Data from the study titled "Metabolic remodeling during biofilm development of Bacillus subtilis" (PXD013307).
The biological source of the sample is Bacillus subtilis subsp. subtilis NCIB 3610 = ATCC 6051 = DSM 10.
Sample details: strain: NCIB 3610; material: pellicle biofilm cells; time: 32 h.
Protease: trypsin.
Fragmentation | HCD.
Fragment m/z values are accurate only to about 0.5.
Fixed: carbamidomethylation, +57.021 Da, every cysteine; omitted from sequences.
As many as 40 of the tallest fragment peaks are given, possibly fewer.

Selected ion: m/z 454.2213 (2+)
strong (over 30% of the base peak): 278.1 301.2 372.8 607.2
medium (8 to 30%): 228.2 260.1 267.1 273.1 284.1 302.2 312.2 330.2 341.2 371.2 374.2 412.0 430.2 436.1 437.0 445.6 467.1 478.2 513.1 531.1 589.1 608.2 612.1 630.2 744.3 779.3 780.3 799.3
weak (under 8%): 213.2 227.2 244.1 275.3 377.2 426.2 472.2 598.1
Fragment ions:
mz,ion
278.1,y2
377.2,y3
478.2,y4
607.2,y5
744.3,y6
372.8,y6++
301.2,b2
430.2,b3
531.1,b4
630.2,b5
260.1,y2-H2O
412.0,b3-H2O
513.1,b4-H2O
273.1,a2
608.2,y5 isotope
Likeliest peptide: YHETVMK
Assignment confidence: 0.99
PTMs: none; Elemental formula: C40H62N10O12S; Theoretical neutral mass: 906.4269 Da; Precursor mass error: +1.2 ppm; Bonds covered: 5 of 6; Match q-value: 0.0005; Neutral mass: 906.428 Da; Termini: one end was not made by the enzyme